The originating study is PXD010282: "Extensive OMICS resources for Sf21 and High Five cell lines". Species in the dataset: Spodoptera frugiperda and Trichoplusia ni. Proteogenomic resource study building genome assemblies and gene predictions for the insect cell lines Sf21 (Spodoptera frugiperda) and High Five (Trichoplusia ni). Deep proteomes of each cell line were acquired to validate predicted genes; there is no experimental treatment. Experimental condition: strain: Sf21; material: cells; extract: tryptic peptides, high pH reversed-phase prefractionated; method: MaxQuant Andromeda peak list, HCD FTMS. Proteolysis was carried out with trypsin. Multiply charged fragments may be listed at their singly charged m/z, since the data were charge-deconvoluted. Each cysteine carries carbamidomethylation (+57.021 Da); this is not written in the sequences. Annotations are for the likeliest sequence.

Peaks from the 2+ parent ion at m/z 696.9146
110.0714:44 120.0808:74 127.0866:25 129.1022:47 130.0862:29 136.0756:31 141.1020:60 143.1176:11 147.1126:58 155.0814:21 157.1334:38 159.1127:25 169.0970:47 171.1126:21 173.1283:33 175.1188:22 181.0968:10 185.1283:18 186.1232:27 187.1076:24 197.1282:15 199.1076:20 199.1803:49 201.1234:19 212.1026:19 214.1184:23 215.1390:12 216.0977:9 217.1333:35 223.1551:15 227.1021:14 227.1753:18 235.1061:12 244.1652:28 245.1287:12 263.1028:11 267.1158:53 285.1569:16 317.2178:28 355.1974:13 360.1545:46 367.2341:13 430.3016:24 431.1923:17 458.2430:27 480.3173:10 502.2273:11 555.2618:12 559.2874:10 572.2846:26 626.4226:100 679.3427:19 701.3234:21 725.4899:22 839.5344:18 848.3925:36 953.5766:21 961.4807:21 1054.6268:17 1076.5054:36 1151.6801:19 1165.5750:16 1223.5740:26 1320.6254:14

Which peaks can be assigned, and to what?
y1-H2O: 129.10
y1-NH3: 130.09
y1: 147.11
a2: 157.13
b2: 185.13
y3: 317.22
internal PVLG: 367.23
y4: 430.30
internal PVLGI: 480.32
y6: 626.42
y7: 725.49
y8: 839.53
y9: 953.58
y10: 1054.63
y11: 1151.68

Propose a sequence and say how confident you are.
ALGPTNNVPVLGIK
Chance of being right: 99%
Next best: -

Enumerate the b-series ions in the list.
b2.